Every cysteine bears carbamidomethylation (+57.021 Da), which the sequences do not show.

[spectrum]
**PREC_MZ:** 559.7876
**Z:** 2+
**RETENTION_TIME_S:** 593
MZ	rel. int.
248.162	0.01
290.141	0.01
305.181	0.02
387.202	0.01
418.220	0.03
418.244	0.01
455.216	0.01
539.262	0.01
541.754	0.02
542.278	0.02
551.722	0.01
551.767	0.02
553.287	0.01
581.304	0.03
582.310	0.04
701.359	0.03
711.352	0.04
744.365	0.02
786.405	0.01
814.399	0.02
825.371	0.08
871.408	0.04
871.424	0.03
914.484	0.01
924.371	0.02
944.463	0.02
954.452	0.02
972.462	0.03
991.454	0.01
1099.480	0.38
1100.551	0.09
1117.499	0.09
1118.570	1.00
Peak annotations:
248.16,y2 +TK
305.18,y3 +G
701.36,y7
914.48,y9 +GR
418.22,b4
814.40,b8
871.42,b9 +G
972.46,b10 +T
954.45,b10-H2O
786.41,a8
1118.57,parent
Candidate: GFGRPNNAGTK
Confidence: 0.90
Monoisotopic mass: 1117.5629 Da | Error: -2.0 ppm | Explained intensity: 55% | From protein: NADH-quinone oxidoreductase subunit F (nuoF, A0A0H3C9B9)

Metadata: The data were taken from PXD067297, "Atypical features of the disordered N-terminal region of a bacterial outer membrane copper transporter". Species of origin: Caulobacter vibrioides NA1000. The sample: strain: NA1000; medium: PYE. Proteolysis was carried out with trypsin. Instrument: timsTOF Pro.